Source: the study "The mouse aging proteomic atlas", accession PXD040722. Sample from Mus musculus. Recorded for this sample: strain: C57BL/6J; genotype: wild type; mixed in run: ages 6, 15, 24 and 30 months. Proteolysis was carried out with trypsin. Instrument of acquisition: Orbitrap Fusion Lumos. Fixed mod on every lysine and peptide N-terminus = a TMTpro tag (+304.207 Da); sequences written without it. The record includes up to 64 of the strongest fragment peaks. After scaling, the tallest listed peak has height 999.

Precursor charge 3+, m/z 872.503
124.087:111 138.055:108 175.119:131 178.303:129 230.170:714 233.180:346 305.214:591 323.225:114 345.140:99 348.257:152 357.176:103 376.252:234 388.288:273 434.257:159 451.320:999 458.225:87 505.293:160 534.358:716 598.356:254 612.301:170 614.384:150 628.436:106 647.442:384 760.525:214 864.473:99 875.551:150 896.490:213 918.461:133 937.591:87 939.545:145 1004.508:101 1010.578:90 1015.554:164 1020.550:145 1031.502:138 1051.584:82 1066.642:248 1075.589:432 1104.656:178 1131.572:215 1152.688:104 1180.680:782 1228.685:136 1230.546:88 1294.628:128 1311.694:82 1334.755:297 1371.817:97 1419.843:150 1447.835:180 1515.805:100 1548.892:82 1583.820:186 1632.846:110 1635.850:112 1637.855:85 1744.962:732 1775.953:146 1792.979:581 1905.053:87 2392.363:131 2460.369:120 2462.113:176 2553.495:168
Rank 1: AEKENPGLTQDIIM[+15.9949]K (secure)
Elemental formula: C96[13C]21H198N22[15N]6O35S; Share of listed intensity explained: 50%; Bonds covered: 13 of 14; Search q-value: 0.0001; Source protein: Programmed cell death protein 10 (Pdcd10, Q8VE70); Organism: Mus musculus; Precursor neutral mass: 2614.487 Da; Order not shown by the fragments: P6-G7
Matched peaks: 451.32 [y1], 1180.68 [b5], 534.36 [y2-CH4SO], 305.21 [cleaved tag], 647.44 [y3-CH4SO], 1334.76 [b7], 598.36 [y2], 1066.64 [b4], 376.25 [b1], 760.53 [y4-CH4SO], 896.49 [b11++], 1447.84 [b8], 1104.66 [y7-CH4SO], 612.30 [internal-PGLTQD], 505.29 [b2], 348.26 [a1], 875.55 [y5-CH4SO], 1419.84 [a8], 939.55 [y5], 1152.69 [a5], 357.18 [internal-QDI], 345.14 [internal-TQD], 1371.82 [y10-CH4SO], 458.23 [internal-LTQD], 937.59 [b3], 1905.05 [b12], 1548.89 [b9]